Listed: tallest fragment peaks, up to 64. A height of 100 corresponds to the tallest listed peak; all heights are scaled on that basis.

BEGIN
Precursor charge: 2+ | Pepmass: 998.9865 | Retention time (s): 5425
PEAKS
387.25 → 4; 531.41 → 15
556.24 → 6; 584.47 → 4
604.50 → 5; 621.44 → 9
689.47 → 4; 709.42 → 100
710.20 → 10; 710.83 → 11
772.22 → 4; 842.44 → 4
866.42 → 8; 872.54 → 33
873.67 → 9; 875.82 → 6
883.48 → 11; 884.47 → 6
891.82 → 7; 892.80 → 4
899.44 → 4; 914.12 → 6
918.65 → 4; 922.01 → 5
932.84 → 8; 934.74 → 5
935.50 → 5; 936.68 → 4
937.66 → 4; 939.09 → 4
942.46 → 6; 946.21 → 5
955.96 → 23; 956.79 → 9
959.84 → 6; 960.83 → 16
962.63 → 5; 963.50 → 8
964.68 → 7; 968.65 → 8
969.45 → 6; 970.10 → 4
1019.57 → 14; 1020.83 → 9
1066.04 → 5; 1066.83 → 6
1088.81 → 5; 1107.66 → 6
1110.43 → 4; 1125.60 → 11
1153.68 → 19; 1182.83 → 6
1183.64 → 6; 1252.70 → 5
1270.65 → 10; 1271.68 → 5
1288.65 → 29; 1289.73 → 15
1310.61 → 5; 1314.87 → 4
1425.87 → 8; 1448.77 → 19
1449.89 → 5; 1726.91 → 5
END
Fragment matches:
y7	709.42
y8 +Y	872.54
y9 +F	1019.57
y16 2+	955.96
b9	1125.60
b10 +Y	1288.65
b9-H2O	1107.66
b10-H2O	1270.65
y8 iso1	873.67
b10 iso1	1289.73
Top hit: SLEIEDQYFYPGSPVPR [very likely, 90%]
Chemical formula: C92H133N21O29; Error: +0.3 ppm; Matched intensity: 41%; Bond coverage: 4 of 16; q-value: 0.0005; Neutral mass: 1995.958 Da; Residues whose order the peaks leave open: L2-Y8, P11-R17

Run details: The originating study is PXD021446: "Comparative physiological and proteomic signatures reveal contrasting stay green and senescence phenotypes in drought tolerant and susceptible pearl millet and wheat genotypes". Species listed for the study: Triticum aestivum and [Pennisetum] glaucum subsp. monodii. Sample details: extract: total protein, SDS-PAGE pre-fractionated, in-gel tryptic digest. Digested with trypsin. Acquisition: CID on LTQ Orbitrap Elite. Expect fragment mass errors of up to 0.5 m/z.